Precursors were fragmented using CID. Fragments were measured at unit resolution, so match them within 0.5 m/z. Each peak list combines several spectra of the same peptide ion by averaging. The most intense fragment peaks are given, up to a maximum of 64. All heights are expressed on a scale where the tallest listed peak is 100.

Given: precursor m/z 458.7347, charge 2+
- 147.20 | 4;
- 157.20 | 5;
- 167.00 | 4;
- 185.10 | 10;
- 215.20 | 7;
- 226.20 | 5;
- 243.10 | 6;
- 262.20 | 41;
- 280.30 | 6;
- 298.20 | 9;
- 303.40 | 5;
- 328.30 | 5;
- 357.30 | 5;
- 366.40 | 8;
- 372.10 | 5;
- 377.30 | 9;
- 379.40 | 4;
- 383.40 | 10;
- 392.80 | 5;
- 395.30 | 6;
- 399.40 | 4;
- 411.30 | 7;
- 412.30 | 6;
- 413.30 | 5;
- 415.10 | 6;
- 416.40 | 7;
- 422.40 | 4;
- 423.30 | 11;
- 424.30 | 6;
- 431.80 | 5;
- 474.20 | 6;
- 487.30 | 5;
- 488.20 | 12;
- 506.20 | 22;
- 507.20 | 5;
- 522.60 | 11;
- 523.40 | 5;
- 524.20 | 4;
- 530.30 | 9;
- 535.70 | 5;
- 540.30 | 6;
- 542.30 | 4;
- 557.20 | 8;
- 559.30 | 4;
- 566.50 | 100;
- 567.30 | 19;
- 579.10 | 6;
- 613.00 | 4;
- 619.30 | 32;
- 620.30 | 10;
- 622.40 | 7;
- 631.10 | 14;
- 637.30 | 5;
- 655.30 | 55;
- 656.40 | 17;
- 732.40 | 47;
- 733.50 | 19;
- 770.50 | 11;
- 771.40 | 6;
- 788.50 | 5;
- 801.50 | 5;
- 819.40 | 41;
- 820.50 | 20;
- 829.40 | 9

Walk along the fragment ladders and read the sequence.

The neutral mass is 915.455 Da for the 2+ precursor at m/z 458.7347.

y-ion series, C-terminus onward, starting at 19.018 (water plus a proton):
y1 147.20: +128.18 = K/Q
y2 262.20: +115.00 = D
y3 377.30: +115.10 = D
y4 506.20: +128.90 = E
y5 619.30: +113.10 = L/I
y6 732.40: +113.10 = L/I
y7 819.40: +87.00 = S
From the last y ion to the intact peptide (MH+): 97.06 = P

b ladder, starting at 1.007 for a proton, read from the N-terminus:
b2 185.10: +184.09 = a gap, perhaps A + L/I, or P + S
b3 298.20: +113.10 = L/I
b4 411.30: +113.10 = L/I
b5 540.30: +129.00 = E
b6 655.30: +115.00 = D
b7 770.50: +115.20 = D
Difference between MH+ less water and the last b ion: 127.95 = K/Q

Answer: the peptide is PSLLEDDK, with calculated mass 915.455 Da. Telling L from I or K from Q takes more than these masses.

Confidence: near certain, 99%
Assigned peaks:
147.20	y1+
157.20	a2+
167.00	b2-H2O+
185.10	b2+
262.20	y2+
298.20	b3+
377.30	y3+
411.30	b4+
488.20	y4-H2O+
506.20	y4+
507.20	y4+ iso1
540.30	b5+
619.30	y5+
620.30	y5+ iso1
637.30	b6-H2O+
655.30	b6+
656.40	b6+ iso1
732.40	y6+
733.50	y6+ iso1
770.50	b7+
771.40	b7+ iso1
801.50	y7-H2O+
819.40	y7+
820.50	y7+ iso1